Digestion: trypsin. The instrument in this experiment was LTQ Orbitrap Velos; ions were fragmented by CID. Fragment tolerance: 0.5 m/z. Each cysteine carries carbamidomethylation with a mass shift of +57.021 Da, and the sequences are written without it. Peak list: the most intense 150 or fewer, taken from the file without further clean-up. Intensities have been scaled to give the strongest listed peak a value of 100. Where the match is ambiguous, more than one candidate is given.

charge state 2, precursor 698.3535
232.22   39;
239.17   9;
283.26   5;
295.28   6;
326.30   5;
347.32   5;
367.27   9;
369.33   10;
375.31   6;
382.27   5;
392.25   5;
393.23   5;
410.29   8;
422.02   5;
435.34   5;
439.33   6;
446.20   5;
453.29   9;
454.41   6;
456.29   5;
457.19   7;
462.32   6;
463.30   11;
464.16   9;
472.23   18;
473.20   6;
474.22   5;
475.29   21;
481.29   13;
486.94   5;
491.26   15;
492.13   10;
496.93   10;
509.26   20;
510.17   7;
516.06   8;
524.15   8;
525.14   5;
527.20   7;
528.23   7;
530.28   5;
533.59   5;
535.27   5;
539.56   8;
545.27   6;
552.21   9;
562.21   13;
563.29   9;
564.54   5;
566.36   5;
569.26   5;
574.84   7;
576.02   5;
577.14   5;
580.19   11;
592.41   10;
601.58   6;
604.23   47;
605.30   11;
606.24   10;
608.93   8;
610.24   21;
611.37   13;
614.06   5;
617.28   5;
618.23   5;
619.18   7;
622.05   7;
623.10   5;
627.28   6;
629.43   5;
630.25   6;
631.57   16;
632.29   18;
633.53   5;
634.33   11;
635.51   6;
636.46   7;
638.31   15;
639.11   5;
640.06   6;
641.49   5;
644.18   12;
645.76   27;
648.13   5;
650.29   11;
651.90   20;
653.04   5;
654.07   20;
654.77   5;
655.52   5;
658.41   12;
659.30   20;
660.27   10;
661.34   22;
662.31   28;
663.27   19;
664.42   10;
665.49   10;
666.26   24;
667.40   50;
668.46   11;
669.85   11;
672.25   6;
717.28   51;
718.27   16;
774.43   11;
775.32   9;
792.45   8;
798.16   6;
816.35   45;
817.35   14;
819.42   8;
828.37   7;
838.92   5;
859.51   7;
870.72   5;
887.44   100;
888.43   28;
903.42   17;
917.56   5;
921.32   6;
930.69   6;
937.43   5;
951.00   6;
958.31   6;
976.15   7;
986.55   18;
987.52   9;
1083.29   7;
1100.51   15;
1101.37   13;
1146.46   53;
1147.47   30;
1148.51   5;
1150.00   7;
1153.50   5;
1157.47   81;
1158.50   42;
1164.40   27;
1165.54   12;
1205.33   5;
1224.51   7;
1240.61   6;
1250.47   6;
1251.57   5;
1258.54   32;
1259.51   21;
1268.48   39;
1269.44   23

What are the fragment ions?
y2 +GR 232.22 | y4 +QD 475.29 | y5 +E 604.23 | y6 +L 717.28 | y7 +V 816.35 | y8 +A 887.44 | y9 +V 986.55 | y10 +N 1100.51 | y11 +G 1157.47 | y12 +T 1258.54 | b2 +HT 239.17 | b5 +GNV 509.26 | b6 +A 580.19 | b8 +VL 792.45 | b9 +E 921.32 | b11 +QD 1164.40 | y4-H2O 457.19 | y12-H2O 1240.61 | b4-H2O 392.25 | b5-H2O 491.26 | b6-H2O 562.21 | b7-H2O 661.34 | b7-NH3 662.31 | b8-H2O 774.43 | b9-H2O 903.42 | b11-H2O 1146.46 | a5 481.29 | b5 isotope 510.17 | y5 isotope 605.30 | y6 isotope 718.27 | y7 isotope 817.35 | y8 isotope 888.43 | y9 isotope 987.52 | y10 isotope 1101.37 | y11 isotope 1158.50 | b11 isotope 1165.54 | y12 isotope 1259.51

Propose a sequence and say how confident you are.
HTGNVAVLEQDGR
Conf.: 0.99
Runners-up: none in contention

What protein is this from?
GH17661p (Targ2, Q961L8), residues 211 to 223; the same sequence is also encoded elsewhere (other genes: 1).

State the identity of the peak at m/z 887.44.
mz=887.44; ion=y8; description=the last 8 residues (AVLEQDGR), charge 1+